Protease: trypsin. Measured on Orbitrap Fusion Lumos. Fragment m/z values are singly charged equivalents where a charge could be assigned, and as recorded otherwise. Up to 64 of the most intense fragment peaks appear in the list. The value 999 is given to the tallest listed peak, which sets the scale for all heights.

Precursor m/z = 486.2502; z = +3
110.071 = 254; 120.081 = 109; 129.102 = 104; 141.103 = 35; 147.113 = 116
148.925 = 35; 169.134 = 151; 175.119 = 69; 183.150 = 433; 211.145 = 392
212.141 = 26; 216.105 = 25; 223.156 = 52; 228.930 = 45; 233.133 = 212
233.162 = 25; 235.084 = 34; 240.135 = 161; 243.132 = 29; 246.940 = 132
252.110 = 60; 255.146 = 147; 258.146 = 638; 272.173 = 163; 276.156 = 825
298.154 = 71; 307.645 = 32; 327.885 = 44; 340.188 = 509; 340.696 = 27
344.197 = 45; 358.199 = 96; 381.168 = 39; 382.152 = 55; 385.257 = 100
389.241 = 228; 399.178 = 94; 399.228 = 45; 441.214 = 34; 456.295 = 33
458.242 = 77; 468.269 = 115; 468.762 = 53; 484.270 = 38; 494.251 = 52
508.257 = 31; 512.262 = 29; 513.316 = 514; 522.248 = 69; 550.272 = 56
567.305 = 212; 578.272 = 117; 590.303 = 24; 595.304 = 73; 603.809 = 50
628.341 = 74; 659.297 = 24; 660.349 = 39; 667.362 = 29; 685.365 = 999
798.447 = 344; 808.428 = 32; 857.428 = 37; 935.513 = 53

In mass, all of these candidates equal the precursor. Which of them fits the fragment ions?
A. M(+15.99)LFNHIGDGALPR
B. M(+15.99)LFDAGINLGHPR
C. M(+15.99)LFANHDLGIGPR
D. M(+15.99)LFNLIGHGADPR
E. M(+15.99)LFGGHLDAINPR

Final answer: A, M(+15.99)LFNHIGDGALPR. The matched b and y ions number 10 for A, 2 for B, 2 for C, 5 for D and 7 for E.

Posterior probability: 99%
Peak identities:
175.119: y(1)
272.173: y(2)
385.257: y(3)
456.295: y(4)
513.316: y(5)
628.341: y(6)
685.365: y(7)
798.447: y(8)
935.513: y(9)
659.297: b(5)
255.146: y(2)-NH3
590.303: y(11)-NH3²⁺
344.197: b(3)-CH4SO
458.242: b(4)-CH4SO
595.304: b(5)-CH4SO
233.133: a(2)
399.178: internal-FNH
512.262: internal-LFNH
110.071: H immonium
120.081: F immonium